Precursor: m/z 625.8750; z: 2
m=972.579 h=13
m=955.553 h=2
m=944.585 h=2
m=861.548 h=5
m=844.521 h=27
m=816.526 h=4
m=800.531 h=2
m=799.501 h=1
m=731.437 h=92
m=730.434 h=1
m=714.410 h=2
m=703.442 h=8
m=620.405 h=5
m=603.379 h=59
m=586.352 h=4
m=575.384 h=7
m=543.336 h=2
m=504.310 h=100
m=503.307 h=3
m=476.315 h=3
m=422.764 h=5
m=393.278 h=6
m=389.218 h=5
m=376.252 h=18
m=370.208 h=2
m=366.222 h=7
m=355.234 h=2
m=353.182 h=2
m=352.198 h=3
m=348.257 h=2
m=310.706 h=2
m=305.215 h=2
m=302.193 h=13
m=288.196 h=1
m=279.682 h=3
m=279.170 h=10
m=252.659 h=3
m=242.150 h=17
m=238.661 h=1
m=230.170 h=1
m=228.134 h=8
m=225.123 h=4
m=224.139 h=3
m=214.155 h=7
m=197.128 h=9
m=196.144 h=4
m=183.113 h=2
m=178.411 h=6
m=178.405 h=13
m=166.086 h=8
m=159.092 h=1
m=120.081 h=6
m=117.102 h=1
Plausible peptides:
- (tmtpro)-AQVQLQLF | 99%
Formula: C52[13C]7H96N12[15N]2O15
Calculated mass: 1249.7355 Da
Precursor mass error: -0.1 ppm
Bonds covered: 7 of 7
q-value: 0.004
Protein: Structural maintenance of chromosomes protein 1A (SMC1A, Q14683)
Precursor neutral mass: 1249.735 Da
Stretches of unproven order: none
Ions assigned: 120.08 is imm F, 166.09 is y1+, 214.16 is int(QL-CO), 228.13 is int(QV), 242.15 is int(QL), 279.17 is y2+, 305.22 is cleaved tag, 348.26 is a1+, 355.23 is int(LQL), 370.21 is int(QLQ), 376.25 is b1+, 389.22 is y3-H2O+, 476.32 is a2+, 504.31 is b2+, 575.38 is a3+, 586.35 is b3-NH3+, 603.38 is b3+, 703.44 is a4+, 714.41 is b4-NH3+, 731.44 is b4+, 816.53 is a5+, 844.52 is b5+, 944.59 is a6+, 955.55 is b6-NH3+, 972.58 is b6+

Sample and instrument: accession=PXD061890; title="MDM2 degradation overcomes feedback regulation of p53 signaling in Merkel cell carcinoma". In terms of species, the sample is from Homo sapiens. The study tests whether degrading MDM2 (KTX-049, KT-253) activates p53 more potently than inhibiting it (DS-3032) in Merkel cell carcinoma. In this dataset, virus-positive MCC cell lines MKL-1 and WaGa were treated in triplicate with DMSO, KTX-049 or DS-3032 for 1 or 24 h. Their proteomes were profiled by TMT multiplexing, with each run being one fraction of a cell-line plex. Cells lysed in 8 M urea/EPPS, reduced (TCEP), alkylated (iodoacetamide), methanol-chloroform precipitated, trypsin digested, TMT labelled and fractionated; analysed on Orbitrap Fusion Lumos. Cleaved with trypsin. Fragment spectra were generated by HCD and measured on Orbitrap Fusion Lumos.